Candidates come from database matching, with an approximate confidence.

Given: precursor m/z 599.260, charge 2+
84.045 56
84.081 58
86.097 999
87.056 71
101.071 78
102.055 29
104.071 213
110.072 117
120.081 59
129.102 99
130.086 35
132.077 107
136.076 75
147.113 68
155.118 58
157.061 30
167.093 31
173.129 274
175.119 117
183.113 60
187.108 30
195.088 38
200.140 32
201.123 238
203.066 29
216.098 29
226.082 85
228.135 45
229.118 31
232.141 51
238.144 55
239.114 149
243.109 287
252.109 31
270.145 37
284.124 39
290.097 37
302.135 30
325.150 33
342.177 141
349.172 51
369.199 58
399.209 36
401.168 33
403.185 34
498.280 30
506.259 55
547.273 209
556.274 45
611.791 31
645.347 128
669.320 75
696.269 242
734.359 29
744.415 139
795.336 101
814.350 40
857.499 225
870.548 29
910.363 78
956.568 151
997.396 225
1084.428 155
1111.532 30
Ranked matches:
* LSSDVC[Methylthio]PTSDK [0.99]
Chemical formula: C47H80N12O20S2
Calculated monoisotopic mass: 1196.5053 Da
Explained intensity: 50%
Backbone bonds with an ion: 8 of 10
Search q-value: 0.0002
Protein's organism: Homo sapiens
Residues the ladder does not order: P7-T8, S9-D10
Labelled peaks:
84.045 56 ?
84.081 58 immonium K-17
86.097 999 immonium L/I
87.056 71 ?
101.071 78 ?
102.055 29 ?
104.071 213 ?
110.072 117 ?
120.081 59 ?
129.102 99 y1-18
130.086 35 y1-17
132.077 107 ?
136.076 75 ?
147.113 68 y1
155.118 58 ?
157.061 30 ?
167.093 31 ?
173.129 274 a2
175.119 117 ?
183.113 60 b2-18
187.108 30 ?
195.088 38 ?
200.140 32 ?
201.123 238 b2
203.066 29 SD internal
216.098 29 ?
226.082 85 ?
228.135 45 ?
229.118 31 ?
232.141 51 ?
238.144 55 ?
239.114 149 ?
243.109 287 ?
252.109 31 ?
270.145 37 b3-18
284.124 39 SDV-18 internal
290.097 37 SSD internal
302.135 30 SDV internal
325.150 33 ?
342.177 141 ?
349.172 51 y3
369.199 58 ?
399.209 36 ?
401.168 33 PTSD internal
403.185 34 b4
498.280 30 ?
506.259 55 ?
547.273 209 y5
556.274 45 ?
611.791 31 ?
645.347 128 ?
669.320 75 ?
696.269 242 y6
734.359 29 ?
744.415 139 ?
795.336 101 y7
814.350 40 ?
857.499 225 ?
870.548 29 ?
910.363 78 y8
956.568 151 ?
997.396 225 y9
1084.428 155 y10
1111.532 30 ?
Further peaks fit a co-eluting peptide: NQVLVFVHSR/2 at m/z 599.84, with 175.119 [y1]; 243.109 [b2]; 342.177 [b3]; 399.209 [y3]; 498.280 [y4]; 645.347 [y5]; 744.415 [y6]; 857.499 [y7]; 956.568 [y8]

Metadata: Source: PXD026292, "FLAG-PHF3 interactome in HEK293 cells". Taxon: Homo sapiens. The study identifies PHF3 as a reader of the phosphorylated RNA polymerase II C-terminal domain and a regulator of transcription and mRNA stability. This dataset maps the PHF3 interactome: FLAG-tagged PHF3 was transiently expressed in HEK293T cells and immunoprecipitated with anti-FLAG beads, with empty-vector immunoprecipitations as controls, across several independent experiments. Recorded for this sample: strain: HEK293T; material: cells (anti-FLAG immunoprecipitate); treatment: empty vector control; time: 48 h after transfection; extract: glycine eluate, trypsin digest. The peptides result from digestion with trypsin. Fragmentation by HCD; spectra measured on Q Exactive.